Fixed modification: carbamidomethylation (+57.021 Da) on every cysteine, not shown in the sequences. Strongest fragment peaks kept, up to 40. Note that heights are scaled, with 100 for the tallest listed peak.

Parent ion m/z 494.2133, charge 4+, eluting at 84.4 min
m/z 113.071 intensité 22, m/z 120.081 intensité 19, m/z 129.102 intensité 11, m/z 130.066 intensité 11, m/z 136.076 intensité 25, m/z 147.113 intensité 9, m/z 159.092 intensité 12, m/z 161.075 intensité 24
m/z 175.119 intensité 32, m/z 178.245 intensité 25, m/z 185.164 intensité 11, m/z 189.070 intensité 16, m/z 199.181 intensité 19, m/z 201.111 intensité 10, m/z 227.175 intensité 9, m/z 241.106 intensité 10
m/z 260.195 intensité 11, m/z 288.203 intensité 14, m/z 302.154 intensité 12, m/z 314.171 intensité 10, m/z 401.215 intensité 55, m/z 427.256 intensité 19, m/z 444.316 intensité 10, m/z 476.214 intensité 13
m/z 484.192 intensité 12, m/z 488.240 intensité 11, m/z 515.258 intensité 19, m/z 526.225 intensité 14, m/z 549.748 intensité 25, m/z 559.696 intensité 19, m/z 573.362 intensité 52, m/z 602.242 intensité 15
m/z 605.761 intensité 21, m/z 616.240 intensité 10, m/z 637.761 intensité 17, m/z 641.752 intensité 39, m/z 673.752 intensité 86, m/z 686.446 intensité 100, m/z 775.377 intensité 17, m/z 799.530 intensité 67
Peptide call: none found

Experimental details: Species of origin: Moorella thermoacetica ATCC 39073. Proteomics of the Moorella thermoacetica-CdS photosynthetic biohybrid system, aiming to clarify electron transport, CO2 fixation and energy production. Sample details: strain: ATCC 39073. Digestion: trypsin. The spectra come from Orbitrap Fusion Lumos, and fragmentation was by HCD.